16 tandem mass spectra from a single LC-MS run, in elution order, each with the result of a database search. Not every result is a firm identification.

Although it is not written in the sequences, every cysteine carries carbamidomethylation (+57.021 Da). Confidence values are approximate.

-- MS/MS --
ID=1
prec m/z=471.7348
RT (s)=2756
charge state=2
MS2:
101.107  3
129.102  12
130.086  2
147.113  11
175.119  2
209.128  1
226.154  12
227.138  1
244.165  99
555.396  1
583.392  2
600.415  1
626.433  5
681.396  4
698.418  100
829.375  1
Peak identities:
mz,ion
147.113,y1+ +K
829.375,y7+
129.102,y1-H2O+
130.086,y1-NH3+
101.107,imm. K
Best candidate: ITM[Oxidation]DYVGK - 0.90

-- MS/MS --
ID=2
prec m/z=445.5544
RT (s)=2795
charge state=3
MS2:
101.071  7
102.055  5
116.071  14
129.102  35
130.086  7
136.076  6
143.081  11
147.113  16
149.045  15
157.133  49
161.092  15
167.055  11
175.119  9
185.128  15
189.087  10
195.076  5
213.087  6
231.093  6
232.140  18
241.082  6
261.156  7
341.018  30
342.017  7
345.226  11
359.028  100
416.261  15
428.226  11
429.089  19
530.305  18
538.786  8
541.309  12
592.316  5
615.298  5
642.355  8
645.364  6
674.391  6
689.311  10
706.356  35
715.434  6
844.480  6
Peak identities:
mz,ion
147.113,y1+ +K
538.786,y9++
129.102,y1-H2O+
130.086,y1-NH3+
241.082,b2-H2O+
102.055,a1+
231.093,a2+
Best candidate: EEPSDM[Oxidation]EILKK - 0.60
Another precursor seems to contribute: STGDKEALNAIGR (3+, m/z 444.57): y1+ 175.119, b2+ 189.087, y2+ 232.140, y3+ 345.226, y4+ 416.261, y5+ 530.305, b7+ 689.311

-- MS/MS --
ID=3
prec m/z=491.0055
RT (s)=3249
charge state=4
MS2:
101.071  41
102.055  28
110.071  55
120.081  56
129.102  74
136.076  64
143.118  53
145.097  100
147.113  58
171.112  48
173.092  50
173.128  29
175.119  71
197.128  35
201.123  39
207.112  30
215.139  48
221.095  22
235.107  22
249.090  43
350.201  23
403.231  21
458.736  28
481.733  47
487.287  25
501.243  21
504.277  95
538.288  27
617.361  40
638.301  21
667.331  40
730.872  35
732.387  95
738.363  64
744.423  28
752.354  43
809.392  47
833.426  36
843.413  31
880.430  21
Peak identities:
mz,ion
147.113,y1+ +K
730.872,y13++
173.092,b2+ +TA
129.102,y1-H2O+
201.123,y2-NH3+
145.097,a2+
101.071,imm. Q
102.055,imm. E
110.071,imm. H
120.081,imm. F
Best candidate: TAQSLGIEHIHSFGQHAK - 0.60

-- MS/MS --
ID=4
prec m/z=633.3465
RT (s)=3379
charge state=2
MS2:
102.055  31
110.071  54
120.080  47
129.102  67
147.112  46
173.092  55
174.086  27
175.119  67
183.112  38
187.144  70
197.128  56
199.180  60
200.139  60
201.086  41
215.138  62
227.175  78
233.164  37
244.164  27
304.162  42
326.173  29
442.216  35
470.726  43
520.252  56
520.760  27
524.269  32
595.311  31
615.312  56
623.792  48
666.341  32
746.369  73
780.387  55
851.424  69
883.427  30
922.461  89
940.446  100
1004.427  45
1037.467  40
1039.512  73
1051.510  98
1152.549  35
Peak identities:
mz,ion
175.119,y1+ +R
304.162,y2+ +E
746.369,y6+
883.427,y7+ +H
442.216,y7++
940.446,y8+ +G
470.726,y8++
1039.512,y9+ +V
227.175,b2+ +LL
199.180,a2+
102.055,imm. E
110.071,imm. H
Best candidate: LLVGHLAEEER - 0.99
Another precursor seems to contribute: LTEAANAAFTEK (2+, m/z 633.32): y1+ 147.112, b2+ 215.138, y4+ 524.269, y5+ 595.311, y6+ 666.341, y7+ 780.387, y8+ 851.424, y9+ 922.461, y11+ 1152.549

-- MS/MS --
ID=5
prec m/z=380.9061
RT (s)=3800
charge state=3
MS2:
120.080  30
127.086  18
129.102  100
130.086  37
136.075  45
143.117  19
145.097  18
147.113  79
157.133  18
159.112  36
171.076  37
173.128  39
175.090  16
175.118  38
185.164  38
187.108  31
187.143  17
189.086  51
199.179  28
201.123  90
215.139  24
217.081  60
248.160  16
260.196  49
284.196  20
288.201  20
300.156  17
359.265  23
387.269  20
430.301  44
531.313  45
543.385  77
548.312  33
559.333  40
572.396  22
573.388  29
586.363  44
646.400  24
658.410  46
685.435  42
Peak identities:
mz,ion
175.118,y1+ +R
288.201,y2+ +I
586.363,y5+ +NAI
685.435,y6+ +V
185.164,a2+
Best candidate: VLDKVNAIIR - 0.85; or KQNNILAVIK - 0.05
Different peptides fit this precursor.

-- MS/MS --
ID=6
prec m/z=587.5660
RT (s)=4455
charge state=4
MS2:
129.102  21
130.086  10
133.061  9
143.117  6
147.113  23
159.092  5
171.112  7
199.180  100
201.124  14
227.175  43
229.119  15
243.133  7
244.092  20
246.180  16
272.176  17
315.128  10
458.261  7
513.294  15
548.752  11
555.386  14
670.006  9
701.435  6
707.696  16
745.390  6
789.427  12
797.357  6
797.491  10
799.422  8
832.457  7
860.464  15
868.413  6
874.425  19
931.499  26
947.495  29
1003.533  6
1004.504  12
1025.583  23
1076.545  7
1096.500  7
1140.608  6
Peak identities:
mz,ion
147.113,y1+ +K
246.180,y2+ +V
555.386,y5+ +PLV
797.491,y7+ +NQ
1025.583,y9+ +PM
513.294,y9++
1140.608,y10+ +D
799.422,y15++
1004.504,y19++
670.006,y19+++
707.696,y20+++ +I
745.390,y21+++ +L
227.175,b2+ +IL
129.102,y1-H2O+
130.086,y1-NH3+
199.180,a2+
201.124,internal ID-CO
229.119,internal ID
Best candidate: ILIDASHANSGKDPMNQPLVVK - 0.90

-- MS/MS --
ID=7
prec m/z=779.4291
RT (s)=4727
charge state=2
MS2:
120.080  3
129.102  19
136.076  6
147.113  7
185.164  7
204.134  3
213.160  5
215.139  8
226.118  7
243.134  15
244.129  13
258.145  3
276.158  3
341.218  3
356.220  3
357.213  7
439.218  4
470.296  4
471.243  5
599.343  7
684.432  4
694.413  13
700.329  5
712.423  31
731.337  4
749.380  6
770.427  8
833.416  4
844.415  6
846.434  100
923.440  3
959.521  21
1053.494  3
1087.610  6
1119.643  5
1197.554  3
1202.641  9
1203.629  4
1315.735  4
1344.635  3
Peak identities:
mz,ion
147.113,y1+ +K
276.158,y2+ +E
439.218,y3+ +Y
749.380,y7+
846.434,y8+ +P
959.521,y9+ +L
1087.610,y10+ +K
1202.641,y11+ +D
1315.735,y12+ +L
243.134,b2+ +EL
356.220,b3+ +L
471.243,b4+ +D
599.343,b5+ +K
712.423,b6+ +L
1119.643,b11+
129.102,y1-H2O+
258.145,y2-H2O+
694.413,b6-H2O+
215.139,a2+
684.432,a6+
770.427,p-H2O++
244.129,internal DK
357.213,internal LDK
470.296,internal LLDK
136.076,imm. Y
Best candidate: ELLDKLPPAAAYEK - 0.99

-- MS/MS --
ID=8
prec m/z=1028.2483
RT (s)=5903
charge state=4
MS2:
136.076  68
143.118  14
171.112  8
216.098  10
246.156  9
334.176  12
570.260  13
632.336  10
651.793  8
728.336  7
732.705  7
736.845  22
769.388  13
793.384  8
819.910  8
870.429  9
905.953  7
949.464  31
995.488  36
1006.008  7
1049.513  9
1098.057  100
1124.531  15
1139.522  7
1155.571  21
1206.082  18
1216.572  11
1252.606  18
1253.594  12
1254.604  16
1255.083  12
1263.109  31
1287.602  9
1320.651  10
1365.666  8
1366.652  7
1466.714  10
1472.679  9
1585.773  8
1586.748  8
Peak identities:
mz,ion
246.156,y2+ +AR
632.336,y6+
769.388,y7+ +H
995.488,y9+ +PE
1124.531,y10+ +E
1252.606,y11+ +Q
1365.666,y12+ +L
1466.714,y13+ +T
819.910,y15++ +TA
870.429,y16++ +T
905.953,y17++ +A
949.464,y18++ +S
1006.008,y19++ +I
1049.513,y20++ +S
1098.057,y21++ +P
1155.571,y22++ +D
1206.082,y23++ +T
1263.109,y24++ +N
171.112,b2+ +GI
334.176,b3+ +Y
1216.572,b11+
1287.602,b12+ +A
1472.679,b14+ +NA
736.845,b14++
1585.773,b15+ +L
793.384,b15++
1254.604,y24-NH3++
728.336,b14-NH3++
143.118,a2+
216.098,internal NT
136.076,imm. Y
Best candidate: GIYPEGM[Oxidation]HTTIANALNTDPSISATTATLQEPEHGLSEAR - 0.99

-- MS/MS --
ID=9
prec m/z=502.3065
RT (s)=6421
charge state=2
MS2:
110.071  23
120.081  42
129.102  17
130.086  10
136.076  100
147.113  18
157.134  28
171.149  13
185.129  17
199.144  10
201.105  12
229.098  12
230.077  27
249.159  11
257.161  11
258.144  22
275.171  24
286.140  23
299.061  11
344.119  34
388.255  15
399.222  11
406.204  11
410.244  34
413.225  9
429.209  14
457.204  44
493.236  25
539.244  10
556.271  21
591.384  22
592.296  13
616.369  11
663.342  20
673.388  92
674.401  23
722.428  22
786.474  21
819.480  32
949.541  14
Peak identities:
mz,ion
147.113,y1+ +K
591.384,y5+
722.428,y6+ +M
819.480,y7+ +P
410.244,y7++
185.129,b2+ +IA
413.225,b4+ +PM
129.102,y1-H2O+
130.086,y1-NH3+
157.134,a2+
120.081,imm. F
Best candidate: IAPMIALFK - 0.99

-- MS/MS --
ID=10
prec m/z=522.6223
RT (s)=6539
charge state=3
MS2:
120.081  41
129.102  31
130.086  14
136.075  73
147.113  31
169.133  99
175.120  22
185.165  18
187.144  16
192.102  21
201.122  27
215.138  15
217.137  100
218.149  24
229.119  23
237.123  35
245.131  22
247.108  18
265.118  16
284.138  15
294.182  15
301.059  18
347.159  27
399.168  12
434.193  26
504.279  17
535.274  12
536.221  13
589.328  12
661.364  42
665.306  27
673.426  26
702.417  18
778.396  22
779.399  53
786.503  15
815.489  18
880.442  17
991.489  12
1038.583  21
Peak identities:
mz,ion
147.113,y1+ +K
218.149,y2+ +A
673.426,y7+
786.503,y8+ +L
1038.583,y10+ +DH
661.364,y12++ +PW
245.131,b2+ +LM
129.102,y1-H2O+
130.086,y1-NH3+
201.122,y2-NH3+
217.137,a2+
399.168,internal PWD
536.221,internal PWDH
Best candidate: LMPWDHLAGTLIAK - 0.90

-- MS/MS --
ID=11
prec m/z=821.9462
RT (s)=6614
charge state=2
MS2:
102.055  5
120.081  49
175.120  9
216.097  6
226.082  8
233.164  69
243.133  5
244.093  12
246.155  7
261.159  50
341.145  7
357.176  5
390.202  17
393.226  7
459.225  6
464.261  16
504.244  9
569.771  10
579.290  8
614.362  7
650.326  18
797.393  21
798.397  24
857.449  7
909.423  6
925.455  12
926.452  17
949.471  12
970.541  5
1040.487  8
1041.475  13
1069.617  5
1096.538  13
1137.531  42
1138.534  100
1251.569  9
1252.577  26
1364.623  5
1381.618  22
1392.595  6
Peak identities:
mz,ion
175.120,y1+ +R
246.155,y2+ +A
614.362,y6+
857.449,y9+ +GAD
970.541,y10+ +L
1069.617,y11+ +V
120.081,imm. F
Best candidate: QGAGIFVLGADPALSAR - 0.80
Another precursor seems to contribute: FLENPDQFADAFAR (2+, m/z 820.89): b2+ 261.159, b3+ 390.202, y3+ 393.226, y4+ 464.261, b4+ 504.244, y5+ 579.290, y6+ 650.326, y7+ 797.393, y8+ 925.455, y9+ 1040.487, y10+ 1137.531

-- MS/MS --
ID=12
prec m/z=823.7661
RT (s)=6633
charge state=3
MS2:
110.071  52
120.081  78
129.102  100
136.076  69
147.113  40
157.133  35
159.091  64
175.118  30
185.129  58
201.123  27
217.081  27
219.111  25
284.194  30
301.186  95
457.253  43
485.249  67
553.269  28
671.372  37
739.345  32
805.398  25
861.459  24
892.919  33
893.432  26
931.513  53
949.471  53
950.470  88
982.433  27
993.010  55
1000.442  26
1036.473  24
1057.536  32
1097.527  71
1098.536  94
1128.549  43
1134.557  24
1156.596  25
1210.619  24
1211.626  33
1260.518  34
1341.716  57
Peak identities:
mz,ion
147.113,y1+ +K
931.513,y9+
1341.716,y13+
671.372,y13++
993.010,y19++
185.129,b2+ +AL
485.249,b4+ +YH
1000.442,b9+
1128.549,b10+ +K
805.398,b15++
129.102,y1-H2O+
201.123,y2-NH3+
457.253,y9-H2O++
1156.596,y11-NH3+
1134.557,y21-NH3++
982.433,b9-H2O+
157.133,a2+
110.071,imm. H
136.076,imm. Y
Best candidate: ALYHPADMTKPAEIADLIETAAK - 0.60; or AIYHPADMTKPAEIADLIETAAK - 0.30
Leucine and isoleucine cannot be told apart here.

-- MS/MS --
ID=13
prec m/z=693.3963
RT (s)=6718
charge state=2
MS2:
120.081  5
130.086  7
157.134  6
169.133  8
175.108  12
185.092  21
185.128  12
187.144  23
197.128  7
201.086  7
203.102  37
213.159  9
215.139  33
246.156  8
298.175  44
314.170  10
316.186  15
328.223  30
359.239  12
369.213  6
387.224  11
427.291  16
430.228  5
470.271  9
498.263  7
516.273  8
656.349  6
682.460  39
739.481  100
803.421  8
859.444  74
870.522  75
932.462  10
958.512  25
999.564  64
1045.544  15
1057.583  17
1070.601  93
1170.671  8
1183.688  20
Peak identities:
mz,ion
246.156,y2+ +AR
359.239,y3+ +L
682.460,y6+ +PLL
739.481,y7+ +G
870.522,y8+ +M
999.564,y9+ +E
1070.601,y10+ +A
1183.688,y11+ +I
203.102,b2+ +TT
316.186,b3+ +I
387.224,b4+ +A
185.092,b2-H2O+
298.175,b3-H2O+
369.213,b4-H2O+
175.108,a2+
157.134,internal IA-CO
185.128,internal IA
201.086,internal AE
314.170,internal IAE
Best candidate: TTIAEMGPLLLAR - 0.99
Another precursor seems to contribute: TLLVVPCLISNR (2+, m/z 692.90): b2+ 215.139, b3+ 328.223, b4+ 427.291, y7+ 859.444, y8+ 958.512, y9+ 1057.583, y10+ 1170.671

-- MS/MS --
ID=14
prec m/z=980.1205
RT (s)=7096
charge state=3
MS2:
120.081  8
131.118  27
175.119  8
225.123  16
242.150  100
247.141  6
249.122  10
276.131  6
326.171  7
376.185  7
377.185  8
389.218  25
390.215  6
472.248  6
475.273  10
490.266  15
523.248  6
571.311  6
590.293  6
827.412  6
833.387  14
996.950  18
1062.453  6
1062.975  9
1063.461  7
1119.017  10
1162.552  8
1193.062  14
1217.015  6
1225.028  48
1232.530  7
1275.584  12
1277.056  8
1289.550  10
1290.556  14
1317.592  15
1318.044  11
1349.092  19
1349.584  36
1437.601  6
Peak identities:
mz,ion
175.119,y1+ +R
475.273,y4+ +SGR
590.293,y5+ +D
833.387,y7+ +QD
996.950,y18++
1119.017,y20++ +LM
1275.584,y23++ +TPD
1349.092,y24++ +F
242.150,b2+ +IQ
389.218,b3+ +F
490.266,b4+ +T
225.123,b2-NH3+
472.248,b4-H2O+
249.122,internal FT
326.171,internal PDL
120.081,imm. F
1349.584,y24++ M+1
Best candidate: IQFTPDLMPSDILGSEVM[Oxidation]DQDDSGRR - 0.85

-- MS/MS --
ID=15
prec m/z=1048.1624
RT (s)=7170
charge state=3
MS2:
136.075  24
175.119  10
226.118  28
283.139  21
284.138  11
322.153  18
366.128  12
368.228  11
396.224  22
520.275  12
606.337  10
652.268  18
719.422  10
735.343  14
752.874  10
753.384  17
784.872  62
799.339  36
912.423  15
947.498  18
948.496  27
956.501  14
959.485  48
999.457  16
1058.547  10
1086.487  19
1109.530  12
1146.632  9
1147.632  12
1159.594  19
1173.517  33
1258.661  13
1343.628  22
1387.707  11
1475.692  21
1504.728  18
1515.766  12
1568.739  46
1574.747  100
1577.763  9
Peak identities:
mz,ion
175.119,y1+ +R
322.153,y2+ +M[Oxidation]
652.268,y5+ +TND
799.339,y6+ +F
912.423,y7+ +I
999.457,y8+ +S
1086.487,y9+ +S
1173.517,y10+ +S
1343.628,y12+ +GL
1568.739,y14+ +PQ
784.872,y14++
366.128,b3+ +YSD
1475.692,b13+
1574.747,b14+ +V
735.343,y6-CH4SO+
1504.728,y14-CH4SO+
752.874,y14-CH4SO++
226.118,internal PQ
396.224,internal AVPQ
136.075,imm. Y
Best candidate: YSDFDEVLALHNAVPQGLSSSIFTNDM[Oxidation]R - 0.90
Another precursor seems to contribute: GQPWLQEVTVPDNLPFEK (2+, m/z 1049.03): b3+ 283.139, y4+ 520.275, y8+ 959.485, y9+ 1058.547, y10+ 1159.594, y11+ 1258.661, y12+ 1387.707, y13+ 1515.766

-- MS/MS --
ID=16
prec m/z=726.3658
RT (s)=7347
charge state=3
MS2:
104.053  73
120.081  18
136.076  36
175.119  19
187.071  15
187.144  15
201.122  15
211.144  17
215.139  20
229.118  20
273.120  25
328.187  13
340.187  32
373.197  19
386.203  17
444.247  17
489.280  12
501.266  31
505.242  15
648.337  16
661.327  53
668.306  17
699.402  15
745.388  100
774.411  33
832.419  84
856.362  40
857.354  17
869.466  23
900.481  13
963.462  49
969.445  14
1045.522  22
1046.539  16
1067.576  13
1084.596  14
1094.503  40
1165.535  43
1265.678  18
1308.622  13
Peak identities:
mz,ion
175.119,y1+ +R
505.242,y5+
668.306,y6+ +Y
856.362,y8+ +MG
969.445,y9+ +I
1308.622,y12+ +PLE
215.139,b2+ +TI
869.466,b8+
273.120,y2-NH3+
187.144,a2+
340.187,internal PLE
104.053,imm. M
136.076,imm. Y
Best candidate: TIENNIALPLEIMGYSGADR - 0.90
Another precursor seems to contribute: VEVVTPEDYVGDVIGDLNSR (3+, m/z 726.03): b2+ 229.118, b3+ 328.187, y4+ 489.280, y6+ 661.327, y7+ 774.411, y10+ 1045.522

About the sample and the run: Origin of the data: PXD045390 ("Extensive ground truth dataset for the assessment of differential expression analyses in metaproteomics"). Protease used: trypsin. Spectra were acquired by HCD fragmentation; the instrument was Orbitrap Exploris 480.